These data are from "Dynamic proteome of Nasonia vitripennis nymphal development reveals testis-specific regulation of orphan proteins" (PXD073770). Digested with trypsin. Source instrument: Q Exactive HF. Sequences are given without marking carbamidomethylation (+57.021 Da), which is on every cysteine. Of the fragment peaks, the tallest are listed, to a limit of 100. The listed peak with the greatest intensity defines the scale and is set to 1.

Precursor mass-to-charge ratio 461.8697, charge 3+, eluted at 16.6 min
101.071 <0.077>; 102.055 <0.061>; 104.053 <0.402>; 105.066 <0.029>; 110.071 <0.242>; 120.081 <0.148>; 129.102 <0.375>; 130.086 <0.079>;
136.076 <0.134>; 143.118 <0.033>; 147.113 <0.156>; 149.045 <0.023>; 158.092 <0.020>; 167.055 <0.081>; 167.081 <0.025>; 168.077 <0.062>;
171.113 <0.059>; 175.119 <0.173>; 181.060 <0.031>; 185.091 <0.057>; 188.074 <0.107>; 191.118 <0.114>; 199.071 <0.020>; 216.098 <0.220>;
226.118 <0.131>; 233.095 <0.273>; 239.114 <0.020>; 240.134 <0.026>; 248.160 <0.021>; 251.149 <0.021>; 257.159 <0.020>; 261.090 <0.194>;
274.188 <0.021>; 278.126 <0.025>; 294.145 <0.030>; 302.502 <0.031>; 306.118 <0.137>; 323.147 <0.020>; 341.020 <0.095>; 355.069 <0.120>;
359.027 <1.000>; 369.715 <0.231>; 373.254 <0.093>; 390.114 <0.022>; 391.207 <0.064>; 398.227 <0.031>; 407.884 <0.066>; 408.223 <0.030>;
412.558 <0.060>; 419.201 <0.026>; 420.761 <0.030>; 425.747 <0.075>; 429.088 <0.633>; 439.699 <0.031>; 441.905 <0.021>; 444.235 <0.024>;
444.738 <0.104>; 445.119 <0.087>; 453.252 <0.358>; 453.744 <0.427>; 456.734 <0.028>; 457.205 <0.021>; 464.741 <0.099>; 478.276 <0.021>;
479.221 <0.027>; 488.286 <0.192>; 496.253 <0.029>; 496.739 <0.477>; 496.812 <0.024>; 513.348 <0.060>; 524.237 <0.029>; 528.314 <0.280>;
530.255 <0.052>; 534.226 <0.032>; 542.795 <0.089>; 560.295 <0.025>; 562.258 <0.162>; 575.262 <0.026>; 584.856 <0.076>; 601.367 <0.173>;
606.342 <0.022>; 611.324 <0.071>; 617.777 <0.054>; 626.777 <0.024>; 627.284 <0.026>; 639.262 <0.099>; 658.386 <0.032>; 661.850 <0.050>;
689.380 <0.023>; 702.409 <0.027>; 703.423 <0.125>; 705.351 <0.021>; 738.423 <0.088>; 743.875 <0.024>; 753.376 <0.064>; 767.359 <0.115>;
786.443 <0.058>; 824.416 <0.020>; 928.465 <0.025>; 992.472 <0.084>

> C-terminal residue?
Lysine, symbol K.

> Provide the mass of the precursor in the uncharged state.
The neutral mass is 1382.587 Da, from (m/z − 1.00728) × 3.

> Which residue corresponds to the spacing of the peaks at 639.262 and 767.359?
A gap of 128.097 fits lysine (K), residue mass 128.095.

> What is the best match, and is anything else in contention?
MEMPQKDEM(ox)TK 99%

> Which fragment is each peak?
101.071 -> imm(Q), 102.055 -> imm(E), 104.053 -> imm(M), 129.102 -> y1-18, 130.086 -> y1-17, 147.113 -> y1, 233.095 -> a2, 248.160 -> y2, 261.090 -> b2, 439.699 -> y7-17^2+, 464.741 -> y8-64^2+, 496.739 -> y8^2+, 524.237 -> y4, 562.258 -> y9^2+, 575.262 -> y5-64, 617.777 -> y10-18^2+, 626.777 -> y10^2+, 627.284 -> y10^2+ isotope, 639.262 -> y5, 767.359 -> y6, 992.472 -> y8

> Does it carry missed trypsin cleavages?
missed=1; after K6.

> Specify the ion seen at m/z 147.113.
m/z 147.113: y1, the last residue (K), charge 1+.

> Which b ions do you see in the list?
b2.

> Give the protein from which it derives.
Uncharacterized protein (A0A7M7IMA8), residues 441 to 451.